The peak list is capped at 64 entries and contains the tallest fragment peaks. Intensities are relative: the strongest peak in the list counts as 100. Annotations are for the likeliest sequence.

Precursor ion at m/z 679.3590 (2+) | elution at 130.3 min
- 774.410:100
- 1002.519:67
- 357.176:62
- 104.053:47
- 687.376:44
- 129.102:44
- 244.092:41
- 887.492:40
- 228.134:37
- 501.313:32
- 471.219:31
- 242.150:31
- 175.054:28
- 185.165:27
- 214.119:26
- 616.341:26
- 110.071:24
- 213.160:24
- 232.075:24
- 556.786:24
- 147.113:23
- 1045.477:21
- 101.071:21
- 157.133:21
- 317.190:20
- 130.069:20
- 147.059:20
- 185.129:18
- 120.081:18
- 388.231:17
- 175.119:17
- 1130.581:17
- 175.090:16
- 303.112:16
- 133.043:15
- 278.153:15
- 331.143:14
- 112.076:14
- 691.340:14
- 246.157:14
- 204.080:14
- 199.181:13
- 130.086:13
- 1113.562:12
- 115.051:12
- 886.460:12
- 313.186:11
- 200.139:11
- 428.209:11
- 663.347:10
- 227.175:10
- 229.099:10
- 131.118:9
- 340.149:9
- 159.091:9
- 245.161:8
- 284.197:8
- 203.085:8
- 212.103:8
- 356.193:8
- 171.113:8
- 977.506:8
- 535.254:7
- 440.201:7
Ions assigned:
y8 774.41
y10 1002.52
int LQD 357.18
y7 687.38
y9 887.49
b2 228.13
y5 501.31
b4 471.22
int AAA 214.12
y6 616.34
y11-18^2 556.79
immonium Q 101.07
y3 317.19
y4 388.23
y1 175.12
y11 1130.58
y2 246.16
y11-17 1113.56
b1 115.05
a2 200.14
b3 356.19
Rank 1: (carb)-ALQDLSADLAAAR (probable, 85%)
Chemical formula: C56H96N18O21
Share of listed intensity explained: 47%
Bond coverage: 12 of 12
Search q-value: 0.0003
Species: Nematostella vectensis
Residues whose order the peaks leave open: none

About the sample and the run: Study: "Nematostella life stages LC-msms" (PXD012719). Sample from Nematostella vectensis. The digest was prepared with trypsin. Fragmentation: HCD; instrument: Q Exactive.